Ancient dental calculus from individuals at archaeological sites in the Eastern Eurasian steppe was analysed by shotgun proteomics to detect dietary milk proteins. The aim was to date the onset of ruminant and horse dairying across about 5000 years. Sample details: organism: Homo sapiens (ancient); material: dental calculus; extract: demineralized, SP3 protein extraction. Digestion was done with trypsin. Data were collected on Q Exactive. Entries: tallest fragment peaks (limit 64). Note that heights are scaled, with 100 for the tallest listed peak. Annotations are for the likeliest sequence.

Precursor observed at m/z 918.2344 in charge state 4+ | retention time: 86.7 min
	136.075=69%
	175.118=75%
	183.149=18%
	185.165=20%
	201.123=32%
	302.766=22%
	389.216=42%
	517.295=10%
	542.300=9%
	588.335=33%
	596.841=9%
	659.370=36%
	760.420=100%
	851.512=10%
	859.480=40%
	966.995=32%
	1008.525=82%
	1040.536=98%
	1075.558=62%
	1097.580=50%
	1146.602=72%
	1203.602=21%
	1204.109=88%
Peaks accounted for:
  517.295 y_5
  588.335 y_6
  659.370 y_7
  760.420 y_8
  859.480 y_9
  1075.558 y_11
  1146.602 y_12
  542.300 b_5
  851.512 b_8
  201.123 y_2-NH3
  966.995 b_18-NH3²⁺
  1040.536 b_19-NH3²⁺
  1204.109 b_23-H2O²⁺
  136.075 Imm-Y
Call: RATNVPLVAEQYENAHGVFIGSAVASEVTAAALDAK, probability 90%
Elemental formula: C161H257N45O53; Theoretical neutral mass: 3668.8798 Da; Mass error: +7.8 ppm; Explained intensity: 67%; Bonds covered: 9 of 35; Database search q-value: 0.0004; Stretches of unproven order: R1-V5, P6-V8, A9-V24, S26-E27, A32-K36